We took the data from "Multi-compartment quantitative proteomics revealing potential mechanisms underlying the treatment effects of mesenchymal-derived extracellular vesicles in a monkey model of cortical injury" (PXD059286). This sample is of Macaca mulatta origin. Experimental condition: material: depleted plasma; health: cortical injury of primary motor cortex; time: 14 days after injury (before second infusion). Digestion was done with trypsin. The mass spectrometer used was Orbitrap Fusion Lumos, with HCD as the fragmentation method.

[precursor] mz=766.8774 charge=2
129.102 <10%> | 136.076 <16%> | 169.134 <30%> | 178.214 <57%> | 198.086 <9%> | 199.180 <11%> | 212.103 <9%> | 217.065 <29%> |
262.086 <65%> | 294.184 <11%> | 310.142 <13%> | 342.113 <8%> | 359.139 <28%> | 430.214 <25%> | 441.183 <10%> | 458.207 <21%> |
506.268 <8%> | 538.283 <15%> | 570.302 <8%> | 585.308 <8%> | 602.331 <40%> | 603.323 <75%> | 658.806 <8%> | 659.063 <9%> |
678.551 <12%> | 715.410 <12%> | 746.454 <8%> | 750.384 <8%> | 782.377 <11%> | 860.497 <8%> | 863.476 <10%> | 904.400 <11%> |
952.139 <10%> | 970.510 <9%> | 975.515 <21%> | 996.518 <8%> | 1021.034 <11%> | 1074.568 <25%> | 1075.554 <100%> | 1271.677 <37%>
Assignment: M[+15.9949]NPVPDLFPPN[+0.9840]FK
Probability: 95%
Next best: -
Modifications: oxidation on M1 and deamidation on N11 | Precursor mass error: +1.4 ppm | Share of listed intensity explained: 55% | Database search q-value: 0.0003
Peak annotations: 1075.554 is y9; 603.323 is y5; 262.086 is b2; 1271.677 is y11; 359.139 is b3; 430.214 is a4; 458.207 is b4; 538.283 is y9^2; 310.142 is internal-PPN[+0.9840]; 294.184 is y2; 863.476 is y7; 129.102 is y1-H2O; 441.183 is b4-NH3; 212.103 is internal-NP; 342.113 is b3-NH3; 750.384 is y6; 506.268 is y4